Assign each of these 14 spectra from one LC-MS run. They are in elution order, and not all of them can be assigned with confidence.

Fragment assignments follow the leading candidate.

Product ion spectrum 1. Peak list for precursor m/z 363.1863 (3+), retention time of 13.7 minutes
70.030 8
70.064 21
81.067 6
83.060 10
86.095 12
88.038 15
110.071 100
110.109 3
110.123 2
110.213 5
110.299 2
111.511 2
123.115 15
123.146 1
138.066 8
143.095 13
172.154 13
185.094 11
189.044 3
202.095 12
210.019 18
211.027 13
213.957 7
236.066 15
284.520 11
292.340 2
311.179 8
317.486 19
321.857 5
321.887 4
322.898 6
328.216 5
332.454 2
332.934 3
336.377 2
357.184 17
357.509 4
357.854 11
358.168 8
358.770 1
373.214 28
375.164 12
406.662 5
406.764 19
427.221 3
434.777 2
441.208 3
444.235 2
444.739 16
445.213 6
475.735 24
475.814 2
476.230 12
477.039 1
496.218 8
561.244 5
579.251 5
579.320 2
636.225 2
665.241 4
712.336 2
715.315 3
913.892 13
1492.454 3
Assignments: no assignments
Possible identities: no reliable match

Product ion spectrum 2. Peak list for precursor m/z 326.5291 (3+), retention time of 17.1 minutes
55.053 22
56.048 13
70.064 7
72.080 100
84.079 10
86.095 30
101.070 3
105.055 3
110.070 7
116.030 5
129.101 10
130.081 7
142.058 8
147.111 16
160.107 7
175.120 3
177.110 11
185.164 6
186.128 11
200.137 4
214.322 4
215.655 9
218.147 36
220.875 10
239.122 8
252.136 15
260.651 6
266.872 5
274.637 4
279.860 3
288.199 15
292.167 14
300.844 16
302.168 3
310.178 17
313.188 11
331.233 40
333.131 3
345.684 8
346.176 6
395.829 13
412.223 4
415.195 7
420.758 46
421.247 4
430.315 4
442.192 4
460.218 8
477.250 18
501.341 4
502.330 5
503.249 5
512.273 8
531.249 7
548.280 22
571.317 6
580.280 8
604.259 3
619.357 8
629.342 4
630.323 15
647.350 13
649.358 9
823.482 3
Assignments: 72.080 -> imm. V; 331.233 -> y3; 218.147 -> y2; 86.095 -> imm. L/I; 548.280 -> b5; 477.250 -> b4; 147.111 -> y1; 630.323 -> b6-NH3; 292.167 -> b2; 647.350 -> b6; 129.101 -> y1-H2O; 215.655 -> y4^2; 239.122 -> b4^2; 460.218 -> b4-NH3; 619.357 -> a6; 531.249 -> b5-NH3; 501.341 -> y5; 629.342 -> b6-H2O; 200.137 -> y2-H2O; 101.070 -> imm. Q
Possible identities: {"KYGQAVIAK": "secure"}

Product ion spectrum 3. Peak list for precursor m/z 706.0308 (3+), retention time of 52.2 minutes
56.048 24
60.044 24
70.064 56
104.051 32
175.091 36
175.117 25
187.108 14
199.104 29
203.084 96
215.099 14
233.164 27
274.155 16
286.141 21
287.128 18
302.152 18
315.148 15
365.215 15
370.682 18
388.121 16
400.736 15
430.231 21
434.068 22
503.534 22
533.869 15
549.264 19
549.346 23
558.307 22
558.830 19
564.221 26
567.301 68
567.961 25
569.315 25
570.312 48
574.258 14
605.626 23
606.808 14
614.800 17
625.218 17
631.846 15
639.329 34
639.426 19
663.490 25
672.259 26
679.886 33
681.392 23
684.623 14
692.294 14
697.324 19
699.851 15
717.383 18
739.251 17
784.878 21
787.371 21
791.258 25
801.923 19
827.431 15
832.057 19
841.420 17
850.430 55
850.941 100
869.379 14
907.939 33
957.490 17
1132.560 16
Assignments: 203.084 -> b2; 70.064 -> imm. P; 850.430 -> y14^2; 175.091 -> a2; 679.886 -> y11^2; 907.939 -> y15^2; 104.051 -> imm. M; 175.117 -> y1; 286.141 -> AVD internal; 801.923 -> y13^2; 302.152 -> b3; 957.490 -> y16^2; 841.420 -> y14-H2O^2; 274.155 -> a3; 869.379 -> b8-NH3
Possible identities: {"MAVDPEDKDYLNVRPTPR": "probable"}

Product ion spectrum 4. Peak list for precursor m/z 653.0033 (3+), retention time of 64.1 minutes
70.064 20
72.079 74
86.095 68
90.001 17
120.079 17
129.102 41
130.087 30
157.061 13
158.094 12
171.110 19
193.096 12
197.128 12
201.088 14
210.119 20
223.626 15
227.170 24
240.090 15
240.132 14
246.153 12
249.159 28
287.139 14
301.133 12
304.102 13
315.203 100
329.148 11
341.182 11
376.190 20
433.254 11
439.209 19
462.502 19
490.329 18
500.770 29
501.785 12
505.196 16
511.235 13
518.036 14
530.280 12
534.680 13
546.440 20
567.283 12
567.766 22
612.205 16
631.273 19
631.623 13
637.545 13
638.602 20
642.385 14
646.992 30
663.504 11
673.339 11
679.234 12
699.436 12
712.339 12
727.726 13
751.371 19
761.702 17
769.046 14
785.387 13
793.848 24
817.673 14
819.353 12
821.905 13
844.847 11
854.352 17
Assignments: 315.203 -> y3; 86.095 -> imm. L/I; 129.102 -> y1-H2O; 130.087 -> y1-NH3; 646.992 -> precursor-H2O^3; 70.064 -> imm. P; 240.132 -> b2-H2O; 785.387 -> y14-NH3^2; 821.905 -> b14^2
Possible identities: {"EKLYELDSDIHLADPAK": "uncertain"}

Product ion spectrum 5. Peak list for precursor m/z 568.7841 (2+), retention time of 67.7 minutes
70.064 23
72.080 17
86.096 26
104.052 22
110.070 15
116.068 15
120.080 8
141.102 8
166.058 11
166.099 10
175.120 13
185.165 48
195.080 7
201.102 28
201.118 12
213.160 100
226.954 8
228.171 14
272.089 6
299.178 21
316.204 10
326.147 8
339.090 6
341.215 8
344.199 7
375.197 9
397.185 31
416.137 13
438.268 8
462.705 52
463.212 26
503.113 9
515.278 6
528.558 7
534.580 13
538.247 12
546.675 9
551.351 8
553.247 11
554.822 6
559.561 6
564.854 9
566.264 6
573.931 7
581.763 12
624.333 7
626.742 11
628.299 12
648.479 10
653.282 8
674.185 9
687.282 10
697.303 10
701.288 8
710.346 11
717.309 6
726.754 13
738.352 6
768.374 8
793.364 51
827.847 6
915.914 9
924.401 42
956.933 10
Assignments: 213.160 -> b2; 462.705 -> y8^2; 793.364 -> y7; 185.165 -> a2; 924.401 -> y8; 397.185 -> y7^2; 86.096 -> imm. L/I; 70.064 -> imm. P; 104.052 -> imm. M; 72.080 -> imm. V; 175.120 -> y1; 316.204 -> a3; 120.080 -> imm. F; 344.199 -> b3
Possible identities: {"VIMPMGFADR": "probable"}

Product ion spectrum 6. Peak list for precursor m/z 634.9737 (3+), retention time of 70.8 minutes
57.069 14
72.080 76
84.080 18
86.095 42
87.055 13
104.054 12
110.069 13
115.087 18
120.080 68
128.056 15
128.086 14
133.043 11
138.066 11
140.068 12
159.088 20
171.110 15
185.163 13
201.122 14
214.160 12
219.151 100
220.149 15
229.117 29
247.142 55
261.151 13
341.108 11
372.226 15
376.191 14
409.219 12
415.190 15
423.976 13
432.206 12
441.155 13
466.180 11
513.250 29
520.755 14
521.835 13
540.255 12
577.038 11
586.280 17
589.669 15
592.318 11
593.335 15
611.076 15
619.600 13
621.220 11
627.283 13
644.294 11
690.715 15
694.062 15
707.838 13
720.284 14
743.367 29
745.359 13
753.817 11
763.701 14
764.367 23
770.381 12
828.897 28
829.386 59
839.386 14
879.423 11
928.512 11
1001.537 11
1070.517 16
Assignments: 219.151 -> a2; 72.080 -> imm. V; 120.080 -> imm. F; 247.142 -> b2; 86.095 -> imm. L/I; 513.250 -> y5; 743.367 -> y7; 828.897 -> y15^2; 764.367 -> y14^2; 720.284 -> b6; 376.191 -> b3; 87.055 -> imm. N; 110.069 -> imm. H; 104.054 -> imm. M; 644.294 -> y6; 592.318 -> y11^2
Possible identities: {"FVEDNDIDLVVMGSHGR": "probable"}

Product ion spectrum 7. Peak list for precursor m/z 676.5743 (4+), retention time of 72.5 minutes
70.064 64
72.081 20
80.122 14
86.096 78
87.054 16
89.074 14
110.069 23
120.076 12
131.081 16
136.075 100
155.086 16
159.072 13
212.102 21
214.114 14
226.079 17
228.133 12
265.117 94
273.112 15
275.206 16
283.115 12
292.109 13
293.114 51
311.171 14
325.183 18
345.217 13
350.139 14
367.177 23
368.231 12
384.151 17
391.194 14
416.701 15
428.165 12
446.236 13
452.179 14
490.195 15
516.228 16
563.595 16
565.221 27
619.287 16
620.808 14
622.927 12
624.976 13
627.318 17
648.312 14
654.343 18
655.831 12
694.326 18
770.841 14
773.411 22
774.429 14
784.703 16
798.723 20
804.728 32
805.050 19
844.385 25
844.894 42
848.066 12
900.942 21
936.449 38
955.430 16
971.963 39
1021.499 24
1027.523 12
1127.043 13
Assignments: 136.075 -> imm. Y; 265.117 -> a2; 86.096 -> imm. L/I; 70.064 -> imm. P; 293.114 -> b2; 844.894 -> y15^2 isotope; 971.963 -> y18^2; 936.449 -> y17^2; 565.221 -> b6; 844.385 -> y15^2; 1021.499 -> y19^2; 110.069 -> imm. H; 773.411 -> y7; 900.942 -> y16^2; 212.102 -> NP internal; 72.081 -> imm. V; 694.326 -> y12^2; 87.054 -> imm. N; 275.206 -> y2; 490.195 -> b5-H2O; 648.312 -> y18^3; 350.139 -> b3; 311.171 -> GGPV internal; 1127.043 -> y22^2; 228.133 -> LGG internal
Possible identities: {"YEGTGGPVAALGGWHMTMNPNATDKK": "probable"}

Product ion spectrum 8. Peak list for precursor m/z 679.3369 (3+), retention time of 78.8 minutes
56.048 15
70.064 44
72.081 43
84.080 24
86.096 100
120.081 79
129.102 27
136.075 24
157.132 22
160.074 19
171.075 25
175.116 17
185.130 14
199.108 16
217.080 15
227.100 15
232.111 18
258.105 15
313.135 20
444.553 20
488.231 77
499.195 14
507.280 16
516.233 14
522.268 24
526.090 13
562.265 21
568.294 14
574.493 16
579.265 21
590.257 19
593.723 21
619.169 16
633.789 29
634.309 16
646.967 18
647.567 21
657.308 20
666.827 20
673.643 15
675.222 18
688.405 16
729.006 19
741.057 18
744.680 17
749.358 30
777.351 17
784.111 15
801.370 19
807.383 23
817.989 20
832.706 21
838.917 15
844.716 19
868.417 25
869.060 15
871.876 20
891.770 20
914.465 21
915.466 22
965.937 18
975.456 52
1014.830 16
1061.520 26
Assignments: 86.096 -> imm. L/I; 120.081 -> imm. F; 488.231 -> y8^2; 975.456 -> y8; 70.064 -> imm. P; 749.358 -> y6; 1061.520 -> b9; 522.268 -> b9-H2O^2; 915.466 -> b8 isotope; 914.465 -> b8; 666.827 -> y11-H2O^2; 801.370 -> b7; 175.116 -> y1; 673.643 -> precursor-NH3^3; 217.080 -> b2
Possible identities: {"TDEAIRDLFPENESLMR": "probable"}

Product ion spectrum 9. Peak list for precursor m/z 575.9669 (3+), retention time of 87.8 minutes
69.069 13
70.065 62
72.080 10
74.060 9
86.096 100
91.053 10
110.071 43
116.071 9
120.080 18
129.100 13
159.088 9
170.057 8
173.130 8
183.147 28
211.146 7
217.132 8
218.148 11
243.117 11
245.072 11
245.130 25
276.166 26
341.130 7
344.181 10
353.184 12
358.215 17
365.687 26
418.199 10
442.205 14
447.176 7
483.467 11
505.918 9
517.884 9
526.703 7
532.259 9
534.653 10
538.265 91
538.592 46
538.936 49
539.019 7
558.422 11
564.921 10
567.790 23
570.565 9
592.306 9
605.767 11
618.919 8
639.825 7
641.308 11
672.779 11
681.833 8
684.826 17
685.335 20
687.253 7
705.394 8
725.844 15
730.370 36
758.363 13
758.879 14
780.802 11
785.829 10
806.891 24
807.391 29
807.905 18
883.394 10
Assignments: 86.096 -> imm. L/I; 538.265 -> b9-H2O^2; 70.065 -> imm. P; 110.071 -> imm. H; 730.370 -> y6; 807.391 -> y13^2 isotope; 183.147 -> a2; 365.687 -> y6^2; 276.166 -> y2; 806.891 -> y13^2; 120.080 -> imm. F; 358.215 -> b3; 684.826 -> y11^2; 725.844 -> b12^2; 758.363 -> y12^2; 641.308 -> y10^2; 344.181 -> LET internal; 74.060 -> imm. T; 211.146 -> b2
Possible identities: {"IPFSDWLHPDLETR": "probable"}

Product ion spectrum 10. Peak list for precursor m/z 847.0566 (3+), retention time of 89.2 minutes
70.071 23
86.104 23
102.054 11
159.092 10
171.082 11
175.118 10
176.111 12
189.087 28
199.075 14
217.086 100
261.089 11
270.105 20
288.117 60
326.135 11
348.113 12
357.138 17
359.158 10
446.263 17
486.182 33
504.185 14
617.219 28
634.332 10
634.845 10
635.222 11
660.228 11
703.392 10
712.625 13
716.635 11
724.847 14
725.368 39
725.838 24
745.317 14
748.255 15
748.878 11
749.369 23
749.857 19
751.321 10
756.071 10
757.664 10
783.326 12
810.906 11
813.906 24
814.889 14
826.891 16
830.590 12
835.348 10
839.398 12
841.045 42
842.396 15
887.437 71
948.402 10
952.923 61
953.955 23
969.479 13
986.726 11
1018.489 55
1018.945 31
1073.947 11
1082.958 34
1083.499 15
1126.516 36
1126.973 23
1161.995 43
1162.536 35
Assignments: 887.437 -> y16^2; 288.117 -> b3; 1018.489 -> y18^2; 841.045 -> precursor-H2O^3; 1126.516 -> y20^2; 486.182 -> b5-H2O; 617.219 -> b6-H2O; 189.087 -> a2; 813.906 -> y15^2; 749.369 -> y14^2; 270.105 -> b3-H2O; 357.138 -> b4-H2O; 446.263 -> y4; 748.255 -> b7-H2O; 504.185 -> b5; 102.054 -> imm. E; 635.222 -> b6; 175.118 -> y1; 703.392 -> y7; 634.332 -> y12^2
Possible identities: {"SEASEMMFETENALHEGTVLTGR": "probable"}

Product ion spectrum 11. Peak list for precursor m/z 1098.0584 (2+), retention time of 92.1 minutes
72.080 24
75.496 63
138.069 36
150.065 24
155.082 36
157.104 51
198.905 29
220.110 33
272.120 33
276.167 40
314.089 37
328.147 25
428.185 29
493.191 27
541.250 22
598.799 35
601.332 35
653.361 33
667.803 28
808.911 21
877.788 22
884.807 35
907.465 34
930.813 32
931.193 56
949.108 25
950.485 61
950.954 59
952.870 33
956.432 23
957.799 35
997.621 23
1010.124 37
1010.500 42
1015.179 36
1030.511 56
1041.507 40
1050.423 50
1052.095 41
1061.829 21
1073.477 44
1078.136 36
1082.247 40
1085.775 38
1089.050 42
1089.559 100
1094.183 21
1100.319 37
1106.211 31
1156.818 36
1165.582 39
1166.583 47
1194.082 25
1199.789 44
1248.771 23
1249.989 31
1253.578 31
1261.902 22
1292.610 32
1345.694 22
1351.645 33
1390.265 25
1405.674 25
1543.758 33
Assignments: 1089.559 -> precursor-NH3^2; 1030.511 -> y10; 1166.583 -> b10 isotope; 1089.050 -> precursor-H2O^2; 1041.507 -> y19^2; 1165.582 -> b10; 601.332 -> y5; 653.361 -> b6; 1292.610 -> y12; 1405.674 -> y13
Possible identities: {"LPEEAIHLFDAATGEALQNR": "probable"}

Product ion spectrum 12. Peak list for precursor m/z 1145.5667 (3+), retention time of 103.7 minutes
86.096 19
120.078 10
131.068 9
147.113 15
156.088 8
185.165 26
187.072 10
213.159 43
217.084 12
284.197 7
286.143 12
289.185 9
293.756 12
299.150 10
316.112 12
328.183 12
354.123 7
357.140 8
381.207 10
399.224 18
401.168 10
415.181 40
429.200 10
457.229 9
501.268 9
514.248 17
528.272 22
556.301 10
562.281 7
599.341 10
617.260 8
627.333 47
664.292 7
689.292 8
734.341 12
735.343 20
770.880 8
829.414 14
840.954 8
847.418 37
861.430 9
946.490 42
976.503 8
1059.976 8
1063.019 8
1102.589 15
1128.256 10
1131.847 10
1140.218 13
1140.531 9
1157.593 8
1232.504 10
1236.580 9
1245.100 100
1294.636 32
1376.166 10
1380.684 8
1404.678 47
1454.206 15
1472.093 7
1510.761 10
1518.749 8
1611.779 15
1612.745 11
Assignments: 1245.100 -> y22^2; 627.333 -> b6; 1404.678 -> y25^2; 213.159 -> b2; 946.490 -> b9; 415.181 -> VADE internal; 847.418 -> b8; 1294.636 -> y23^2; 185.165 -> a2; 528.272 -> b5; 86.096 -> imm. L/I; 399.224 -> b4; 1454.206 -> y26^2; 1102.589 -> y10; 147.113 -> y1; 1611.779 -> y29^2; 829.414 -> b8-H2O; 316.112 -> ADE internal; 187.072 -> AD internal; 1376.166 -> y24^2; 381.207 -> b4-H2O; 401.168 -> DEVG internal; 599.341 -> a6; 861.430 -> y8; 1236.580 -> y22-NH3^2; 1518.749 -> y27^2; 284.197 -> b3
Possible identities: {"IVADEVGYVPLSEDTQQEMLDKLNSAIEEAK": "probable"}

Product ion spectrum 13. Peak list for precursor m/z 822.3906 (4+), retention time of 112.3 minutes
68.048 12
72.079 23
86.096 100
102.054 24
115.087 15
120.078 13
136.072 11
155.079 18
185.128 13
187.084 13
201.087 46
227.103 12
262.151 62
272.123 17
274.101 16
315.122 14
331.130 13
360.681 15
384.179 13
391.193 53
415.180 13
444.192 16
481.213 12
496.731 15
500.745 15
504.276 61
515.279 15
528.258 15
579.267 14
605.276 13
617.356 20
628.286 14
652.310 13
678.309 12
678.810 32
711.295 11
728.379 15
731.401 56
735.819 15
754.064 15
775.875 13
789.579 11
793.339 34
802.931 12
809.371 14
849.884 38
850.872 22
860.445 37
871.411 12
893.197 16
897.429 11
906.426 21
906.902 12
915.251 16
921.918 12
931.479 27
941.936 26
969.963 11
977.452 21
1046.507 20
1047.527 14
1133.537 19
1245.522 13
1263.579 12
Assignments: 86.096 -> imm. L/I; 262.151 -> y2; 504.276 -> y4; 731.401 -> y6; 391.193 -> y3; 201.087 -> b2; 849.884 -> b15^2; 860.445 -> y7; 793.339 -> b14^2; 931.479 -> y8; 941.936 -> b17^2; 102.054 -> imm. E; 906.426 -> b16^2; 977.452 -> b18^2; 617.356 -> y5; 1046.507 -> y9; 1133.537 -> y10; 272.123 -> AAE internal; 274.101 -> SDA internal; 735.819 -> b13^2; 415.180 -> ADDI internal; 185.128 -> IA internal; 678.309 -> b12^2; 897.429 -> b16-H2O^2
Possible identities: {"AEEIRQDGQEQADDIIAAAESDAENILESR": "secure"}

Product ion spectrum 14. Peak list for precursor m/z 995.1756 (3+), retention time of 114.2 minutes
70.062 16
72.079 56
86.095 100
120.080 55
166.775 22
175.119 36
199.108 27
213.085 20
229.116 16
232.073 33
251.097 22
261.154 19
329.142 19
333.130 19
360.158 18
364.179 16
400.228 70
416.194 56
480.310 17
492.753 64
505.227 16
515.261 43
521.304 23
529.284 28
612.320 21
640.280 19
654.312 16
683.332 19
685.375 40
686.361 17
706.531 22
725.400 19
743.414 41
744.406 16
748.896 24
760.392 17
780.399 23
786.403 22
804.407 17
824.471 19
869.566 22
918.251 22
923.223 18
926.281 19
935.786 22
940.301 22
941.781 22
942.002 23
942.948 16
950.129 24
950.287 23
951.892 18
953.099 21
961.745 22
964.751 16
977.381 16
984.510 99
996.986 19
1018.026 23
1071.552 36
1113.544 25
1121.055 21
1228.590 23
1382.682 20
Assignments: 86.095 -> imm. L/I; 984.510 -> y10; 400.228 -> y4; 492.753 -> y10^2; 72.079 -> imm. V; 416.194 -> b4; 120.080 -> imm. F; 515.261 -> y5; 743.414 -> b7; 685.375 -> y7; 175.119 -> y1; 1071.552 -> b10; 232.073 -> b2; 529.284 -> b5; 199.108 -> PT internal; 1113.544 -> y11; 1228.590 -> y12; 786.403 -> y8; 612.320 -> b6-H2O; 1121.055 -> y21^2; 213.085 -> DP internal; 1382.682 -> b13; 725.400 -> b7-H2O; 824.471 -> b8-H2O; 70.062 -> imm. P; 505.227 -> FLDE internal; 229.116 -> LD internal
Possible identities: {"AC[Carbamidomethyl]IALTLVNDPDVLFLDEPTTGIDPAGR": "secure"}

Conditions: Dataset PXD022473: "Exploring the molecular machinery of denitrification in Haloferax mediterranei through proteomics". organism=Haloferax mediterranei ATCC 33500. Recorded for this sample: strain: R-4 (ATCC 33500); material: membrane fraction (detergent micelles); genotype: wild type; treatment: anaerobic with 50 mM nitrate (denitrifying); time: 6 days anaerobic incubation; medium: 20% salt water with 0.5% yeast extract; extract: Triton X-100 solubilised membrane proteins; method: reversed-phase peptide LC, positive ESI QTOF, Auto MS/MS. Proteins were proteolysed with trypsin. How were the ions fragmented? By CID.